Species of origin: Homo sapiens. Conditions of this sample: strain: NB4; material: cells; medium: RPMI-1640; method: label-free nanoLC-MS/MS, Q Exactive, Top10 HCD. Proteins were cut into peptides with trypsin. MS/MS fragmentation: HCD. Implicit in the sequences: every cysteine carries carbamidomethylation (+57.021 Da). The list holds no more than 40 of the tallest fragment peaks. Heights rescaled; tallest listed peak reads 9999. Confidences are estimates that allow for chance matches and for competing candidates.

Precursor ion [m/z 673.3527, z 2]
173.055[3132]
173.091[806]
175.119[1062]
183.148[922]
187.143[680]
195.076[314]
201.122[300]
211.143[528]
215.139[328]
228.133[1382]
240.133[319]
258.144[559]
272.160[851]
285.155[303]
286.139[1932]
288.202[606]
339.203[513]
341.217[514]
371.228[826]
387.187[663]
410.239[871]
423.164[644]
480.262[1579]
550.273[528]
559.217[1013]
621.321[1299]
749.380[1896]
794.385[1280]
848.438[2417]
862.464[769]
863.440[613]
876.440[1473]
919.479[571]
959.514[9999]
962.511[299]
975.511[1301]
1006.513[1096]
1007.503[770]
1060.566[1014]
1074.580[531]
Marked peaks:
y1	175.119
y2	288.202
y5	621.321
y6	749.380
y7	862.464
y8	959.514
y8 2+	480.262
y9	1060.566
b1	173.055
b2	286.139
b3	387.187
a2	258.144
int. PL-CO	183.148
int. LT-CO	187.143
int. PL	211.143
int. LT	215.139
int. PLQ	339.203
int. PLQA	410.239
Proposed peptides:
#1 [+43.0058]-ELTPLQAMMLR - 99%
Elemental formula: C57H100N16O17S2
Error: +1.1 ppm
Intensity explained: 61%
From protein: WW domain-binding protein 11 (WBP11, Q9Y2W2)
Taxon: Homo sapiens
Precursor neutral mass: 1344.691 Da